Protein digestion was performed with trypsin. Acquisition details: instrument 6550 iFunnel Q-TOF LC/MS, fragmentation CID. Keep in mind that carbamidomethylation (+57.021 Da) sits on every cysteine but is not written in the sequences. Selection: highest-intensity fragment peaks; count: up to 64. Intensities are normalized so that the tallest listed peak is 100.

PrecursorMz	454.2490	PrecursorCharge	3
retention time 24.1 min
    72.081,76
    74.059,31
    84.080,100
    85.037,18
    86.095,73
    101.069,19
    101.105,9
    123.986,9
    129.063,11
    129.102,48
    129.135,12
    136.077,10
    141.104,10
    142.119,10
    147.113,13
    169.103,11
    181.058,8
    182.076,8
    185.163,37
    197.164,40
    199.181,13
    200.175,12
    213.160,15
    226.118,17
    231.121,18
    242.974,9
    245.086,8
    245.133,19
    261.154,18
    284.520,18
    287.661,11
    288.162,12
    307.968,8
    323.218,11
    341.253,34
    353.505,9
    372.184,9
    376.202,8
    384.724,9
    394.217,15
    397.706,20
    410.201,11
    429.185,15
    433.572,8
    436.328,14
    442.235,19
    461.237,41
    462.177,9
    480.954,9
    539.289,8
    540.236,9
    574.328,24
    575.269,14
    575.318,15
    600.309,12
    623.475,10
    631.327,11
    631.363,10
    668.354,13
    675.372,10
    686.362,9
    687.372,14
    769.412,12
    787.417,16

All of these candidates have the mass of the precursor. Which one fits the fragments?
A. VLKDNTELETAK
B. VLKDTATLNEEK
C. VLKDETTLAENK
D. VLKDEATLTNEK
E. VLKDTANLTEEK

Option C, VLKDETTLAENK.

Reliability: almost certain
Fragment annotation: 72.081 is imm. V; 74.059 is y1^2; 84.080 is imm. K-NH3; 86.095 is imm. L/I; 129.102 is y1-H2O; 147.113 is y1; 185.163 is a2; 213.160 is b2; 231.121 is y4^2; 261.154 is y2; 287.661 is y5^2; 341.253 is b3; 372.184 is y3-H2O; 394.217 is b7^2; 442.235 is b8-NH3^2; 461.237 is y4; 574.328 is y5; 631.327 is y11^2; 668.354 is b6-H2O; 675.372 is y6; 686.362 is b6; 769.412 is b7-H2O; 787.417 is b7